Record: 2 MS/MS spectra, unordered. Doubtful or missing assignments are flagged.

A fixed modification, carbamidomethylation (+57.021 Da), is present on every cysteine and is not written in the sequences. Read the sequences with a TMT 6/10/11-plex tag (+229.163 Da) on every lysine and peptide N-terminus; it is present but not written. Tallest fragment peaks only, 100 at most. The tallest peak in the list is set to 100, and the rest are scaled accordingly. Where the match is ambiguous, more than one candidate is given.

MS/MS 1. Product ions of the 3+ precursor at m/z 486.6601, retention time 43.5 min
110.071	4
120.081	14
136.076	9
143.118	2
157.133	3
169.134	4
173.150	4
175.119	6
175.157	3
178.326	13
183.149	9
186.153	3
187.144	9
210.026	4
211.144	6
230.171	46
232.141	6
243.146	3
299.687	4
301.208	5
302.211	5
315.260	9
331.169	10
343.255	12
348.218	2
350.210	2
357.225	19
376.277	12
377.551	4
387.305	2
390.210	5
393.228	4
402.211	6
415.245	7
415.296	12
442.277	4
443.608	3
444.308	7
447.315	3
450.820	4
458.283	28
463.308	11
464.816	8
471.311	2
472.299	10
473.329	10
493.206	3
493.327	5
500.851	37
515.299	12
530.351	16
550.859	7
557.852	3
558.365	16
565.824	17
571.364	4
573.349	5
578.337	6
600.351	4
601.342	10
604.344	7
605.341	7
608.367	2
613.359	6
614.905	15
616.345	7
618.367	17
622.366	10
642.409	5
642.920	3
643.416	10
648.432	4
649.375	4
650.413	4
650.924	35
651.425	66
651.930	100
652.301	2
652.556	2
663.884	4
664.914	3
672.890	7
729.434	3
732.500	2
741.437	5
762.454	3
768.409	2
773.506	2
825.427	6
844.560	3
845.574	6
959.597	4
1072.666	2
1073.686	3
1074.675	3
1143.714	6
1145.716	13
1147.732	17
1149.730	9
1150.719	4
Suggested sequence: LDLKGPK
Confidence: 40%
Competing matches: LDIKGPK (prob. 40%); IDIKGPK (prob. 20%)
Mass alone cannot separate the I and L versions.
Marked peaks for the leading candidate: tag ion at 230.17 | a1 at 315.26 | b1 at 343.26 | y1 at 376.28 | y4^2+ at 444.31 | b2 at 458.28 | b4^2+ at 464.82 | y2 at 473.33 | b5^2+ at 493.33 | y5^2+ at 500.85 | y3 at 530.35 | y6^2+ at 558.37 | b3 at 571.36

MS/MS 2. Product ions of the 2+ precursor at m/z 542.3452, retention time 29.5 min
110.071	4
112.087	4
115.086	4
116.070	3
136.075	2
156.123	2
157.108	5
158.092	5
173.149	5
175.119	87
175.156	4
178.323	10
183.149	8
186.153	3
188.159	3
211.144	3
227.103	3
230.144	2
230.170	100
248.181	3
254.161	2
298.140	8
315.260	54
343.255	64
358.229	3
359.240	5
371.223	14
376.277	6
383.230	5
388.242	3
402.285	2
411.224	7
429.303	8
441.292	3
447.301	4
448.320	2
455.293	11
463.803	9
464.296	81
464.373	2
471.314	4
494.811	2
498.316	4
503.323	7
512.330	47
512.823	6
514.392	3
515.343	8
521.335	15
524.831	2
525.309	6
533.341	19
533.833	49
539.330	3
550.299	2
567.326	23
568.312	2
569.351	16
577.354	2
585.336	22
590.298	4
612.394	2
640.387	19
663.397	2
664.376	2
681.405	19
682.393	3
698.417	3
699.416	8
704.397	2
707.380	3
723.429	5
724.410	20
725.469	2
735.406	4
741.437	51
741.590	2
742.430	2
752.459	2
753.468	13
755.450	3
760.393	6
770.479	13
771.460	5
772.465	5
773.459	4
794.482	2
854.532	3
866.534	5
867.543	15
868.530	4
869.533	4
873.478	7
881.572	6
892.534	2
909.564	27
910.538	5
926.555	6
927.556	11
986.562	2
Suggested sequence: IPEALRR
Confidence: 55%
Competing matches: IPEAIRR (prob. 15%)
Mass alone cannot separate the I and L versions.
Marked peaks for the leading candidate: imm. R-NH3 at 112.09 | y1-H2O at 157.11 | y1-NH3 at 158.09 | y1 at 175.12 | int PE at 227.10 | tag ion at 230.17 | int PEA at 298.14 | a1 at 315.26 | b1 at 343.26 | y6^2+ at 371.22 | int PEAL at 411.22 | b6^2+ at 455.29 | y4-NH3 at 498.32 | y4 at 515.34 | precursor-H2O^2+ at 533.34 | precursor-NH3^2+ at 533.83 | int PEALR at 567.33 | b3 at 569.35 | a4 at 612.39 | b4 at 640.39 | y6-H2O at 723.43 | y6-NH3 at 724.41 | y6 at 741.44 | b5 at 753.47 | a6 at 881.57 | b6 at 909.56

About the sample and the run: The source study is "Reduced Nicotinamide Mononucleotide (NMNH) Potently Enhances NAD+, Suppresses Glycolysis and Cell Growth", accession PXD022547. The sample was taken from Homo sapiens. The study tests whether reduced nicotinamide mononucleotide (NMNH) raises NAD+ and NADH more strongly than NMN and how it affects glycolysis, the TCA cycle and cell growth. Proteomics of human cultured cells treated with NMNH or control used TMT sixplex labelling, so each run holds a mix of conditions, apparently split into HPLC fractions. Conditions of this sample: material: cultured cells. Enzymatic digestion was performed using trypsin. Run on Orbitrap Fusion Lumos, fragmented with HCD.